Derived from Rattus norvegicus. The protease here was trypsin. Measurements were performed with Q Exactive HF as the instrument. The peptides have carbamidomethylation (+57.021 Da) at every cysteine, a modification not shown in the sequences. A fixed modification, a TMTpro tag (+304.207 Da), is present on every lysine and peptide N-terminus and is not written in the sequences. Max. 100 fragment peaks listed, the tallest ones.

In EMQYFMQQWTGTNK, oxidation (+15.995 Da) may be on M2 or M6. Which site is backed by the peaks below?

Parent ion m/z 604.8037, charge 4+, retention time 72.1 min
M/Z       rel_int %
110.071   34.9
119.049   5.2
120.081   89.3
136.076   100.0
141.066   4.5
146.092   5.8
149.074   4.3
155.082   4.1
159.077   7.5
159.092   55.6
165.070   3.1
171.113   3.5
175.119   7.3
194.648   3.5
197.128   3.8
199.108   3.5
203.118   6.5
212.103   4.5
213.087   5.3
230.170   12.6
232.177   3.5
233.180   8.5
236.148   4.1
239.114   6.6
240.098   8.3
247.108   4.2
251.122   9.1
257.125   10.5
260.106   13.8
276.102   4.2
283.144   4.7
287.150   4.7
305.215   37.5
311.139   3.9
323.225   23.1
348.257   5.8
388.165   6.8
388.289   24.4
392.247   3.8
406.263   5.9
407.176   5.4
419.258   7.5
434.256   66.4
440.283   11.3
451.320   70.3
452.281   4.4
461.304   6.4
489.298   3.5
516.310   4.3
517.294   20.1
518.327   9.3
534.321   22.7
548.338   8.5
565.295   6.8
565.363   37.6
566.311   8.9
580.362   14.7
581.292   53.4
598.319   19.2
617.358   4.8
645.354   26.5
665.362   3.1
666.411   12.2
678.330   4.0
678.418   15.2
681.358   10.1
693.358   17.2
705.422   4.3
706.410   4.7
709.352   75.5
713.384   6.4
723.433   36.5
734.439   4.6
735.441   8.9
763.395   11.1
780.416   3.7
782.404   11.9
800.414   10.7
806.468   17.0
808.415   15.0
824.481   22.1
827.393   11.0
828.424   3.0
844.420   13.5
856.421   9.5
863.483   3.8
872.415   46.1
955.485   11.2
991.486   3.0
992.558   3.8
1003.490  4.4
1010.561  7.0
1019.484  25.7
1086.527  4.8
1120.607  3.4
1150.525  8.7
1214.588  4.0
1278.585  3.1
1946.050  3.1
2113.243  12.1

It sits on M2: EM(ox)QYFMQQWTGTNK. Ion evidence (b2 at 581.292, b3 at 709.352 and b4 at 872.415) fits M2, not M6.

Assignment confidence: very strong, 98%
Interpreted peaks: immonium F (120.08), immonium Y (136.08), internal TG-H2O (141.07), internal TG (159.08), immonium W (159.09), internal QQ (257.13), internal MQ (260.11), internal M(ox)Q (276.10), internal YF-CO (283.14), intact tag (305.22), internal YF (311.14), internal MQQ (388.17), a1 (406.26), internal FMQ (407.18), b1 (434.26), y1 (451.32), b2-CH4SO (517.29), y2-NH3 (548.34), y2 (565.36), b2 (581.29), b3-CH4SO (645.35), y3 (666.41), a3 (681.36), y4-H2O (705.42), y4-NH3 (706.41), b3 (709.35), y4 (723.43), y5-H2O (806.47), b4-CH4SO (808.42), y5 (824.48), a4 (844.42), b4 (872.42), b5-CH4SO (955.49), a5 (991.49), y6-H2O (992.56), y6 (1010.56), b5 (1019.48), b6-CH4SO (1086.53), y7-H2O (1120.61), b6 (1150.53), b7-CH4SO (1214.59), b7 (1278.59)